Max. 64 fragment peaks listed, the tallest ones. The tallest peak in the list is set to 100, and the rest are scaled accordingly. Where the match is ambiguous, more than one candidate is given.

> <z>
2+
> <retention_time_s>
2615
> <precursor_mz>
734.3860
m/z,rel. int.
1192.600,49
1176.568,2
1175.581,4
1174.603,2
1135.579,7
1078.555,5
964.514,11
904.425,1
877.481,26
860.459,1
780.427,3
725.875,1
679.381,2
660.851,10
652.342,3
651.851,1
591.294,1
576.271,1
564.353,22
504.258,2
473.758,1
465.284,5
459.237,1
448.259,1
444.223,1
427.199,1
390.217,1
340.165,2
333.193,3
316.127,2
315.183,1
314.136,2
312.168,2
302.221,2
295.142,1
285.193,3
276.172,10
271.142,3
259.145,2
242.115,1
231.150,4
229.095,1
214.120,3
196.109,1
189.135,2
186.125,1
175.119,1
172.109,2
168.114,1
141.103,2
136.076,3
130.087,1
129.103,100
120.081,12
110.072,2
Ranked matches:
#1 FKGGNSPTDVYLR(me) (prob. 0.90)
Chemical formula: C66H102N18O20 | Intensity explained: 61% | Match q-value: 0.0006 | Protein match: C-type diheme-containing protein (KsCSTR_49500, Q1PVE1) | Organism: Kuenenia stuttgartiensis | Neutral mass: 1466.757 Da
Interpreted peaks: 189.14 (y1), 302.22 (y2), 465.28 (y3), 564.35 (y4), 679.38 (y5), 780.43 (y6), 877.48 (y7), 964.51 (y8), 1078.56 (y9), 1135.58 (y10), 1192.60 (y11), 660.85 (y12^2), 276.17 (b2), 333.19 (b3), 390.22 (b4), 504.26 (b5), 591.29 (b6), 904.43 (b9), 172.11 (y1-17), 285.19 (y2-17), 448.26 (y3-17), 860.46 (y7-17), 473.76 (y8-18^2), 1175.58 (y11-17), 651.85 (y12-18^2), 652.34 (y12-17^2), 259.15 (b2-17), 315.18 (b3-18), 725.88 (prec-17^2), 186.13 (internal KG), 229.10 (internal GGN), 314.14 (internal PTD), 316.13 (internal GGNS), 576.27 (internal PTDVY), 120.08 (immonium F), 136.08 (immonium Y)

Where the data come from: Organisms in this study: Candidatus Kuenenia stuttgartensis and Candidatus Brocadia sapporoensis. Enzyme: trypsin. MS2 spectra: HCD, acquired on Q Exactive.